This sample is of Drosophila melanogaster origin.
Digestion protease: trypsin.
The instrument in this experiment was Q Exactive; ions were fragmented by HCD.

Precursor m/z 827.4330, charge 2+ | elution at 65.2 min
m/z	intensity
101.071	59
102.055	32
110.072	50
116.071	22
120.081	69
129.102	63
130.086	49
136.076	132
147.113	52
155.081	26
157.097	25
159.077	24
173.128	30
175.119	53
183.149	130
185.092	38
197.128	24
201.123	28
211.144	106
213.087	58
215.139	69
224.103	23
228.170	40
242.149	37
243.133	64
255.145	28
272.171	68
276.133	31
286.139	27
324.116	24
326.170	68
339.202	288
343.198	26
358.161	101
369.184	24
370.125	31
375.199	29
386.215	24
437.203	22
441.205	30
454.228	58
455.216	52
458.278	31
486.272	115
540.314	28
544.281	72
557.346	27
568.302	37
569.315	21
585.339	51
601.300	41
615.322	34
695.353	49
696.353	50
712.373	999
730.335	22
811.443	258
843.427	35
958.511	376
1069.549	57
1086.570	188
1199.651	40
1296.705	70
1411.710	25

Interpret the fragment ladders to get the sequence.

Given a precursor m/z of 827.4330 and a charge of 2+, the neutral mass equals 1652.851 Da.

In the y series, reading runs from the C-terminus and begins at water plus a proton (19.018):
y1 175.119: +156.101 = R
y2 272.171: +97.052 = P
y3 386.215: +114.044 = N
y5 544.281: +158.066 = a gap that may be A + S, or G + T (this step gives no order)
y6 615.322: +71.041 = A
y7 712.373: +97.051 = P
y8 811.443: +99.070 = V
y9 958.511: +147.068 = F
y10 1086.570: +128.059 = Q
y11 1199.651: +113.081 = L/I
y12 1296.705: +97.054 = P
Delta mass, final y ion to intact peptide (MH+): 357.15 = residues left unassigned

b ions in order from the N-terminus, measured from a proton (1.007):
b2 243.133: +242.126 = a gap that may be E + L/I, or K + N (this step gives no order)
b3 358.161: +115.028 = D
b4 455.216: +97.055 = P
b5 568.302: +113.086 = L/I
b6 696.353: +128.051 = Q
b7 843.427: +147.074 = F

That gives [242.126 Da]DPLQFVPA[158.066 Da]NPR; these steps do not settle the rest. L = Leu or Ile.

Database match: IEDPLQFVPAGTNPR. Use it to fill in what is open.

The gap of 242.126 is IE, calculated 242.127.
The gap of 158.066 is GT, calculated 158.069.
Total: 1652.852 Da calculated, 1652.851 Da from the precursor.

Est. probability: 99%
Peak assignments:
mz,ion
101.07,Q immonium
102.06,E immonium
120.08,F immonium
159.08,int. GT
175.12,y1
183.15,int. PL-CO
185.09,int. DP-CO
197.13,int. VP
211.14,int. PL
213.09,int. DP
215.14,a2
242.15,int. LQ
243.13,b2
255.15,y2-NH3
272.17,y2
276.13,int. QF
326.17,int. DPL
339.20,int. PLQ
358.16,b3
369.18,y3-NH3
386.22,y3
437.20,b4-H2O
454.23,int. DPLQ
455.22,b4
486.27,int. PLQF
544.28,y5
568.30,b5
585.34,int. PLQFV
615.32,y6
695.35,y7-NH3
696.35,b6
712.37,y7
811.44,y8
843.43,b7
958.51,y9
1069.55,y10-NH3
1086.57,y10
1199.65,y11
1296.71,y12